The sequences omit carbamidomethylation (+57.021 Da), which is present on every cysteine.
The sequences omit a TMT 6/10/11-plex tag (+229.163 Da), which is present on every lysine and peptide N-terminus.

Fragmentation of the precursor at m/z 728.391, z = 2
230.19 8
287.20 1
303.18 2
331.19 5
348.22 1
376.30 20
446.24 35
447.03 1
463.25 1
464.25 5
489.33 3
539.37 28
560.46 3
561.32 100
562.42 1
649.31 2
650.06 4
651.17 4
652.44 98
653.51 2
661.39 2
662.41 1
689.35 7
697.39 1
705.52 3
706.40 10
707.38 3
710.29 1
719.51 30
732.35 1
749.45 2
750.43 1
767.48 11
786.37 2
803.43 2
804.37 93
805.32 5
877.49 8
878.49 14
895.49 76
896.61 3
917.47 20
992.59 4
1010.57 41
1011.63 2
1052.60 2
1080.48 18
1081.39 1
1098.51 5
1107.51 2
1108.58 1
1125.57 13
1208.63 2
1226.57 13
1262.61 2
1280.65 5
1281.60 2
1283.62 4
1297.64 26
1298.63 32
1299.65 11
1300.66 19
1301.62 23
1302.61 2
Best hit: TDDQDIYK (high, 99%)
Molecular formula: C58[13C]8H104N12[15N]2O22
Monoisotopic mass: 1454.7659 Da
Share of listed intensity explained: 75%
Bond coverage: 7 of 7
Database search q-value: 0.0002
From protein: T-cell surface antigen CD2 (CD2, P06729)
Location: 99-106
Observed mass: 1454.767 Da
Order taken from the database: none
Annotated peaks:
ion	m/z
a1	303.18
b1	331.19
y1	376.30
b2	446.24
y2	539.37
b3	561.32
b3 isotope	562.42
y3	652.44
y3 isotope	653.51
b4	689.35
p-H2O++	719.51
y4	767.48
b5-H2O	786.37
b5	804.37
b5 isotope	805.32
y5-H2O	877.49
y5-NH3	878.49
y5	895.49
y5 isotope	896.61
b6	917.47
y6-H2O	992.59
y6	1010.57
y6 isotope	1011.63
a7	1052.60
b7	1080.48
b7 isotope	1081.39
y7	1125.57

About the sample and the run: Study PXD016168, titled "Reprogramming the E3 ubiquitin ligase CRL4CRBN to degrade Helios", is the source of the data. This one is from Homo sapiens. Sample conditions: run type: fraction series; strain: Jurkat; material: cells; health: T-cell acute lymphoblastic leukemia cell line; time: 4 hours; tmt channels: vehicle (DMSO) x3, ALV1 1 µM, ALV2 1 µM; fraction: 4. Digestion of the proteins employed trypsin. Fragment spectra were generated by CID and measured on Orbitrap Fusion Lumos. Low-resolution MS/MS; allow 0.5 m/z on fragment masses.